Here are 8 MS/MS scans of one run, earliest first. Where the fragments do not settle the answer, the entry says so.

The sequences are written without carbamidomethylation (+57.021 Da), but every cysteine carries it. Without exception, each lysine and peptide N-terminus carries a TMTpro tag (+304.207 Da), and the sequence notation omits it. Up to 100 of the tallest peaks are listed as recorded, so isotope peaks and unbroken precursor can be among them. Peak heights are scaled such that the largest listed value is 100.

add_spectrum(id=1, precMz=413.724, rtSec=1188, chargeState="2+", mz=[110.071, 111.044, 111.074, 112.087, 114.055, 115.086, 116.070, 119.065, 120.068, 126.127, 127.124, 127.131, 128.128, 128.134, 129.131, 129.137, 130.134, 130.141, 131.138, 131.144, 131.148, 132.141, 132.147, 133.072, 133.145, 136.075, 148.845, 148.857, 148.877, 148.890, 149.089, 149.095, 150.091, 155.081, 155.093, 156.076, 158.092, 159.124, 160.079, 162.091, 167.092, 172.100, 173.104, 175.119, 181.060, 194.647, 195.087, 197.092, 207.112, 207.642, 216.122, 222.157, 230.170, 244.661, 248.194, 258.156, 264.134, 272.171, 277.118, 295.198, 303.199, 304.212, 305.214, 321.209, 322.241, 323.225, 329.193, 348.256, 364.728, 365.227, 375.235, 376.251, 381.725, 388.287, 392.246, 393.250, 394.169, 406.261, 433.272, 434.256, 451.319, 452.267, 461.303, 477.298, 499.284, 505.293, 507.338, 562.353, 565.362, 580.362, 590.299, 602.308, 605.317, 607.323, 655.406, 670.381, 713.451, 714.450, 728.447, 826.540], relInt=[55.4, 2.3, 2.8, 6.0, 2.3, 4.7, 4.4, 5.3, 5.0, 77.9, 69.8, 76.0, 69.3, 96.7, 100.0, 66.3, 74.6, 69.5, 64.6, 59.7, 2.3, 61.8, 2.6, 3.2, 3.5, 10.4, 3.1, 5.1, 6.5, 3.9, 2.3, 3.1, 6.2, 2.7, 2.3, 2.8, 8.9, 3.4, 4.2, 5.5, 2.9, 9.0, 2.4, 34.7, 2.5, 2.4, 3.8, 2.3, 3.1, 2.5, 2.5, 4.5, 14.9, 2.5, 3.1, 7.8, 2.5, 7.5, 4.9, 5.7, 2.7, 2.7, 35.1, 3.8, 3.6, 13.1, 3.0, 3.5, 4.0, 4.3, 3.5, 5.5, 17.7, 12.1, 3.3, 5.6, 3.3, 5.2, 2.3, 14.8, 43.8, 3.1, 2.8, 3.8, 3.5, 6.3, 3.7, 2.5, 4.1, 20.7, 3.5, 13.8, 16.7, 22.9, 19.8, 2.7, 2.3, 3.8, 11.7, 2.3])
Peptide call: no reliable match

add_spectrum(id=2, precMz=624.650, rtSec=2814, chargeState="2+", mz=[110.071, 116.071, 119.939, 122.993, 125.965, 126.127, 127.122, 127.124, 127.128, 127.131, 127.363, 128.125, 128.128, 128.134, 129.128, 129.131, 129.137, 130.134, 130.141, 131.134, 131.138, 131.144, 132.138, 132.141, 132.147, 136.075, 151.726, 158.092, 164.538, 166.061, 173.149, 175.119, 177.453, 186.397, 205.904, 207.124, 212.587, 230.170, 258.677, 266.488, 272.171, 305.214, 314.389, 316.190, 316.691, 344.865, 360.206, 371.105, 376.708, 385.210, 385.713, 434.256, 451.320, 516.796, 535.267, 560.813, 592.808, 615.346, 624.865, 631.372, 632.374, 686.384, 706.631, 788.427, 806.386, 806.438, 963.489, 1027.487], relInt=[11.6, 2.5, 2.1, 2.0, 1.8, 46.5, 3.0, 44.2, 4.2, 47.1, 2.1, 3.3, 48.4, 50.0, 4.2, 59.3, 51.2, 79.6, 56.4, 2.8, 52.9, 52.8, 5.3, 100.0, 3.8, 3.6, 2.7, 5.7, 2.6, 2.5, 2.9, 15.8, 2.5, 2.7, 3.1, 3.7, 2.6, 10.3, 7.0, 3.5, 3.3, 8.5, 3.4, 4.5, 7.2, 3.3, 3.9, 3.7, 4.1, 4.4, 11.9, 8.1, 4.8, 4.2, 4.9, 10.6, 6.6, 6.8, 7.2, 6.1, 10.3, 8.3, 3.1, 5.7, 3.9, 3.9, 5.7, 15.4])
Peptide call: no reliable match

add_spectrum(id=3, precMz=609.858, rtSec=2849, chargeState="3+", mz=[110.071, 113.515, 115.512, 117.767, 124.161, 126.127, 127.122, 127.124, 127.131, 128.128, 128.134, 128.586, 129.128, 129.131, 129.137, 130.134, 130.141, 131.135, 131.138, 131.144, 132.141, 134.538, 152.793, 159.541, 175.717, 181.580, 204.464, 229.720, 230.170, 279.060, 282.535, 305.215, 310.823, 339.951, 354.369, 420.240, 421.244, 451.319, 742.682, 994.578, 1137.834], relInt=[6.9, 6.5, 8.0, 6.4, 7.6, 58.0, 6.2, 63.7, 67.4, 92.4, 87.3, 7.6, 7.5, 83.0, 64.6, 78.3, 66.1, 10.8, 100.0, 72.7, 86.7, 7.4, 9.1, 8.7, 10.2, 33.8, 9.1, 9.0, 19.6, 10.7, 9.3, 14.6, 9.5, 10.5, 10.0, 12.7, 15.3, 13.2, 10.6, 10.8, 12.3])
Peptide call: not identified

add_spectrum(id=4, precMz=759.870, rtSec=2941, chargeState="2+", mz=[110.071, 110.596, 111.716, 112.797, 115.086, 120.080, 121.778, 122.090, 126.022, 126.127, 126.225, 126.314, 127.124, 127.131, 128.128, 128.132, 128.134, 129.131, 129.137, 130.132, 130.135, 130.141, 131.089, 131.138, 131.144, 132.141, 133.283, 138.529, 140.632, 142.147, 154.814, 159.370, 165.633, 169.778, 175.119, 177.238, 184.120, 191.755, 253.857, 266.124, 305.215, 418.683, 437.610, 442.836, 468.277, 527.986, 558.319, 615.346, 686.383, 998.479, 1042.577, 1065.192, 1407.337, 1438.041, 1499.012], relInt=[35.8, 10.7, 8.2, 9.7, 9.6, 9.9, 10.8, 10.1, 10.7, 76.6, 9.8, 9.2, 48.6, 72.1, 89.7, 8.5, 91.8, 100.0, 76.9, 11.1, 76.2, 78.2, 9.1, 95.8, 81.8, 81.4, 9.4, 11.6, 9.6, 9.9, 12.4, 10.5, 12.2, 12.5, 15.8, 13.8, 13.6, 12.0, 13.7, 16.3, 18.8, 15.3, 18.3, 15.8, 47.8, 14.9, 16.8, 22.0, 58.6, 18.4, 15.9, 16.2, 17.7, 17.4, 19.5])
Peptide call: no reliable match

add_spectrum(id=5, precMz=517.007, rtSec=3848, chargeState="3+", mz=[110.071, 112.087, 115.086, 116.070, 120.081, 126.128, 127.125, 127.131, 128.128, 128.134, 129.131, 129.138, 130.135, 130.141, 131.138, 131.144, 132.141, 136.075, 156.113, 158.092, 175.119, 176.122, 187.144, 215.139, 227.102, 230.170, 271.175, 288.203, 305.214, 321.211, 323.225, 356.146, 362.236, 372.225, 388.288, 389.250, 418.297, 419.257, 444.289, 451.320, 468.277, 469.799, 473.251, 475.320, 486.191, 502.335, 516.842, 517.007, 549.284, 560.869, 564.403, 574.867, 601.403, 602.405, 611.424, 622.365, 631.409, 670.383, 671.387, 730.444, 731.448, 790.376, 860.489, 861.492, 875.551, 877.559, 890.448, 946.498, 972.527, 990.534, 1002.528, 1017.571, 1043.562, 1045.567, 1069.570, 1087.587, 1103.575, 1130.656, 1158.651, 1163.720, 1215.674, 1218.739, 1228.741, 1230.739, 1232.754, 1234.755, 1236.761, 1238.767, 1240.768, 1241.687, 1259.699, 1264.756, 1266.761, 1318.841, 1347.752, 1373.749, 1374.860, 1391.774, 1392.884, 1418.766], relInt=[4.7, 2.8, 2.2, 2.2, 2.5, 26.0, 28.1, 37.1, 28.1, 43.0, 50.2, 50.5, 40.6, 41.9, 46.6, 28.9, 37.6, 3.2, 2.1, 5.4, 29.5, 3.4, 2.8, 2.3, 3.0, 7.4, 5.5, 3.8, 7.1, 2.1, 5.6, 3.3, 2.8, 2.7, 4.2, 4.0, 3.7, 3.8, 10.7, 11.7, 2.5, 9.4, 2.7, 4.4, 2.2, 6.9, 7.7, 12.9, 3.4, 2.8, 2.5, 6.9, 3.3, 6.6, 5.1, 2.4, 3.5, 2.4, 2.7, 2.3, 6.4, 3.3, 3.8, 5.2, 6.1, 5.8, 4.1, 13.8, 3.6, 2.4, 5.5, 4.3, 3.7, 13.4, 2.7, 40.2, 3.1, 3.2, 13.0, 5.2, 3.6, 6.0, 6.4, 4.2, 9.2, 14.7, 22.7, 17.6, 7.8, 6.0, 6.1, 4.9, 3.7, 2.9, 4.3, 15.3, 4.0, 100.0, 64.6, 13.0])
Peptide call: SNKPIILR
Chance of being right: 45%
Not ruled out: none
Explained peaks:
m/z 112.087: imm(R-NH3)
m/z 126.128: tag reporter
m/z 127.125: tag reporter
m/z 127.131: tag reporter
m/z 128.128: tag reporter
m/z 128.134: tag reporter
m/z 129.131: tag reporter
m/z 129.138: tag reporter
m/z 130.135: tag reporter
m/z 130.141: tag reporter
m/z 131.138: tag reporter
m/z 131.144: tag reporter
m/z 132.141: tag reporter
m/z 158.092: y1-NH3+
m/z 175.119: y1+
m/z 176.122: y1+ 13C
m/z 271.175: y2-NH3+
m/z 288.203: y2+
m/z 305.214: intact tag
m/z 469.799: b3++
m/z 517.007: prec+++
m/z 574.867: b5++
m/z 611.424: y5+
m/z 631.409: b6++
Apparently also in the isolation window: RPEEEVLTLR, 3+, precursor 515.97. Ions: y3+ 389.250, y4+ 502.335, y5+ 601.403, y6+ 730.444

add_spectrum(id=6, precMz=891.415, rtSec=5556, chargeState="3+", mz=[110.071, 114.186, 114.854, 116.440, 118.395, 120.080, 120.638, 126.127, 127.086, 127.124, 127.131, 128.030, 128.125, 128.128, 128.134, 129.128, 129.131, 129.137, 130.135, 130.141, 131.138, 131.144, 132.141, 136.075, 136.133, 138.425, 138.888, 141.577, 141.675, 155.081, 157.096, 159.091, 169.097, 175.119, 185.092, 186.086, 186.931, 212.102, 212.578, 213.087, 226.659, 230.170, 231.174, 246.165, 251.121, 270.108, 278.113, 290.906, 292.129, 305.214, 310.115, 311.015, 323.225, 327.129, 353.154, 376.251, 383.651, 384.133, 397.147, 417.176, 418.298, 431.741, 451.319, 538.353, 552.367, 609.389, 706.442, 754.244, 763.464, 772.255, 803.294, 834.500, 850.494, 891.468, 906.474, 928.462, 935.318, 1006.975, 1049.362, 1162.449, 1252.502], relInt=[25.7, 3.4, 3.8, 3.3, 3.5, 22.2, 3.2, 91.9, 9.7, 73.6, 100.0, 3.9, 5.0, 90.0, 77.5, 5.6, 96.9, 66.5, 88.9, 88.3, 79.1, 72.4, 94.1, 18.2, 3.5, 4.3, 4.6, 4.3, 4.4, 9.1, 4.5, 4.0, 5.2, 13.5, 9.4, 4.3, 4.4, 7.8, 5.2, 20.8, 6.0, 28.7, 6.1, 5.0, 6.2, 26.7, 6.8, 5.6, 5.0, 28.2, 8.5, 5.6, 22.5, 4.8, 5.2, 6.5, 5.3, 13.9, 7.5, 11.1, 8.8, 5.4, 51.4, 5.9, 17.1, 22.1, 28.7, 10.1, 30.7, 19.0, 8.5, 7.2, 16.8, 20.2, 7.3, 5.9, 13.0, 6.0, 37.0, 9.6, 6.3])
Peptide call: not identified

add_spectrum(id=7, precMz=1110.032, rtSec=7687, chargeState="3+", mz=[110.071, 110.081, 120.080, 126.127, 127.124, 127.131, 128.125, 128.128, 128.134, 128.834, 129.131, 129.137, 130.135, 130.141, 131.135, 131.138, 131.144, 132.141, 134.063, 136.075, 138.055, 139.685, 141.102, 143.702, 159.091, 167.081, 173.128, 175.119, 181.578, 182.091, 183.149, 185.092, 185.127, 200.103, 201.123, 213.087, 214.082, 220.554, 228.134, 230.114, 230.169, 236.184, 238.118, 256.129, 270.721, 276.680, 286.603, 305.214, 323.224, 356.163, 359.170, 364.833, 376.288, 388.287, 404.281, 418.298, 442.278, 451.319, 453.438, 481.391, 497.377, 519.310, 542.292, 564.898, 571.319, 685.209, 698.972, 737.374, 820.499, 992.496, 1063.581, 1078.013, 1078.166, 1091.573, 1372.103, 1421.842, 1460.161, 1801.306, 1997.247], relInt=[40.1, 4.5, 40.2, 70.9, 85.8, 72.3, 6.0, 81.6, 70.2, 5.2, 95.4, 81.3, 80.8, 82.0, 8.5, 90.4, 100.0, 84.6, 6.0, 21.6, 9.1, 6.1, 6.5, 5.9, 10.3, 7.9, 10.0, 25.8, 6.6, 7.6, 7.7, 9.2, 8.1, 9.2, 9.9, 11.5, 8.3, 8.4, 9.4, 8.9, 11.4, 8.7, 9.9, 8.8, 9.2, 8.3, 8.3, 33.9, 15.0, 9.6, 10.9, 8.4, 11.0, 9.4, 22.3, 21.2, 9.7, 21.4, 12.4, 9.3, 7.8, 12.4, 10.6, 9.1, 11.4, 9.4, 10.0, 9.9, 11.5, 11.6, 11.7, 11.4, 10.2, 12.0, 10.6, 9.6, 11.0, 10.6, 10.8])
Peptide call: none found

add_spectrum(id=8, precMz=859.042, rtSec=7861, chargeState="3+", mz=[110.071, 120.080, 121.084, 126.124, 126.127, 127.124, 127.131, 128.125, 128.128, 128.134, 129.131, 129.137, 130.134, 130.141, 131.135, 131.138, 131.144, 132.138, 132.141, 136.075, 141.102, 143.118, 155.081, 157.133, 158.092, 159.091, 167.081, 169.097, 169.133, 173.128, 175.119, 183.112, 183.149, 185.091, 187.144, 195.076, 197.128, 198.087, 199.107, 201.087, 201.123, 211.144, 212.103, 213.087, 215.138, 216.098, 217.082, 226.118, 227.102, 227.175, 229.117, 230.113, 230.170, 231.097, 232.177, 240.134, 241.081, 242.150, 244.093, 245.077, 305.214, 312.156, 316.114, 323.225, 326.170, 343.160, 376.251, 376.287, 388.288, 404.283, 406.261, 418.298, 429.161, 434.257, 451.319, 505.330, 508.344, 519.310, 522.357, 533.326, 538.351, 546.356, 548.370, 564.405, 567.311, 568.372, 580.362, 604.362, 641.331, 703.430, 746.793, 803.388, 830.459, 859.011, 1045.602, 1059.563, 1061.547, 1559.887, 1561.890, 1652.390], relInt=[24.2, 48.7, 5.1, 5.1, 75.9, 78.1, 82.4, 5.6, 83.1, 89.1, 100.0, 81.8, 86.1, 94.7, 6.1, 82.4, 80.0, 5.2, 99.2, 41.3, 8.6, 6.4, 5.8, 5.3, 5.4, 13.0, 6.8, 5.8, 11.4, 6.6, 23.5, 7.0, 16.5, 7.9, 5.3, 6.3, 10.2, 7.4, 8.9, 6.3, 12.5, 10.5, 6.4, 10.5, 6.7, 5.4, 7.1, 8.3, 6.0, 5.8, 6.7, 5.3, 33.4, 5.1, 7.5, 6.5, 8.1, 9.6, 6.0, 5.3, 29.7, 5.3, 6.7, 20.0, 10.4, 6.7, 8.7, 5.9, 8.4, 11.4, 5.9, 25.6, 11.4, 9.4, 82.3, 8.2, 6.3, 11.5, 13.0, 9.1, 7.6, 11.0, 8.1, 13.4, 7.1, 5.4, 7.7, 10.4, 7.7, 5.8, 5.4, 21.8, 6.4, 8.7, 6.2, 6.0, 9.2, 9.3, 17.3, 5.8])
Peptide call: none found

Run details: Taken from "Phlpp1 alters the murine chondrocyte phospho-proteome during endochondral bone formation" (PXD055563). Sample source (organism): Mus musculus. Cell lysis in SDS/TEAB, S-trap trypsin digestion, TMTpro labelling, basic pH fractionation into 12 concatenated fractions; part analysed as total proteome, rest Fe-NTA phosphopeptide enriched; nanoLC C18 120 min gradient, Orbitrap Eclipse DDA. The sample: material: chondrocytes; extract: total protein (unenriched); fraction: 05. The protease used was trypsin.